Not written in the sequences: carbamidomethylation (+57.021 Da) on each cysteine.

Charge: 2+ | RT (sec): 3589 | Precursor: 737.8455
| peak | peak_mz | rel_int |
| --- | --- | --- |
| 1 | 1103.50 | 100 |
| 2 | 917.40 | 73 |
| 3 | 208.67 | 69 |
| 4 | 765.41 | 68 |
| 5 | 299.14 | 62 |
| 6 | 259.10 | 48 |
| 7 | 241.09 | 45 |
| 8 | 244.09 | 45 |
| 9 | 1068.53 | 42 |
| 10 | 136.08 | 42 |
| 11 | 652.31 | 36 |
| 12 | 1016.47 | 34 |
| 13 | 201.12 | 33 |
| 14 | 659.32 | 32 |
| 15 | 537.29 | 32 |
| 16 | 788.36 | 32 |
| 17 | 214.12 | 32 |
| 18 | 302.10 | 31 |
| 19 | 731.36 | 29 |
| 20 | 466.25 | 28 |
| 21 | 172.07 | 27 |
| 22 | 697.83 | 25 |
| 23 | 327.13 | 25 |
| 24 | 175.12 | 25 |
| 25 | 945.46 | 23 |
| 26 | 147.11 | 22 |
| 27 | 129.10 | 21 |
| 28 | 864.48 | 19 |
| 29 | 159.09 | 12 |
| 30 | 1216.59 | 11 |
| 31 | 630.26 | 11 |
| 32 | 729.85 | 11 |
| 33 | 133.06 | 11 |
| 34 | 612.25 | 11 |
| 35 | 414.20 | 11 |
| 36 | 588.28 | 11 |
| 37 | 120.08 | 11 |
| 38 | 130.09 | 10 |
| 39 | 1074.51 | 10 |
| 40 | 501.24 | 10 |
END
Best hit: GNSLSVEEASYYR
Assignment confidence: very high
Precursor mass error: +1.9 ppm
Matched intensity: 52%
Bonds covered: 10 of 12
Order taken from the database: G1-N2
Fragment matches: 136.08 immonium Y, 172.07 b2, 175.12 y1, 201.12 internal SL, 241.09 b3-H2O, 259.10 b3, 299.14 internal YY-CO, 327.13 internal YY, 501.24 y3, 588.28 y4, 652.31 y11++, 659.32 y5, 788.36 y6, 917.40 y7, 1016.47 y8, 1103.50 y9, 1216.59 y10

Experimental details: Taxon: Arabidopsis thaliana. Sample details: strain: Columbia-0; genotype: wild type. The digestion used trypsin. The peptide ions were fragmented by HCD; the mass spectrometer was Q Exactive HF.